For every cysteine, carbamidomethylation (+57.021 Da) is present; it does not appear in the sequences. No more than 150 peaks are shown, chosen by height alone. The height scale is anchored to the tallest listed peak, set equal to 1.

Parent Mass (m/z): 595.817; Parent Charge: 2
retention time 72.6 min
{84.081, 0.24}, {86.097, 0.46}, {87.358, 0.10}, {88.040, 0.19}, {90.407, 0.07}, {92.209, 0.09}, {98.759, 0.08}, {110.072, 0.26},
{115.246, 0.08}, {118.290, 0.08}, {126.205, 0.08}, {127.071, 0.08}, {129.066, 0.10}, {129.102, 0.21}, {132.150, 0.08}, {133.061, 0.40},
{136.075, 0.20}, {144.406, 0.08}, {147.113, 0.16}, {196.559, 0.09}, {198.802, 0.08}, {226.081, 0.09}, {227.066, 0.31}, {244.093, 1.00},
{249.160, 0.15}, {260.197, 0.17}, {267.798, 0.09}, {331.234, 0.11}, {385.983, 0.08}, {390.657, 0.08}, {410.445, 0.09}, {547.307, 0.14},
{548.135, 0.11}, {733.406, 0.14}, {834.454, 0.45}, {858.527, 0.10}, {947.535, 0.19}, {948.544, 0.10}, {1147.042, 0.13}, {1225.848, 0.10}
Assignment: DQLTSVSEALK - 99%
Chemical formula: C50H87N13O20 | Calculated monoisotopic mass: 1189.6190 Da | Explained intensity: 58% | Backbone bonds with an ion: 7 of 10 | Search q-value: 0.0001 | Neutral mass: 1189.619 Da | Residues the ladder does not order: D1-Q2, S5-V6, S7-E8
Assigned peaks: 244.093 is b2, 86.097 is immonium L/I, 834.454 is y8, 227.066 is b2-NH3, 84.081 is immonium K-NH3, 129.102 is y1-H2O, 88.040 is a1, 947.535 is y9, 260.197 is y2, 147.113 is y1, 733.406 is y7, 547.307 is y5, 331.234 is y3, 948.544 is y9 13C, 226.081 is b2-H2O

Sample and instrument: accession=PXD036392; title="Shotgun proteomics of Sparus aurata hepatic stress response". The sample was obtained from Sparus aurata. The peptides come from proteins digested with trypsin. Note that the instrument was Q Exactive.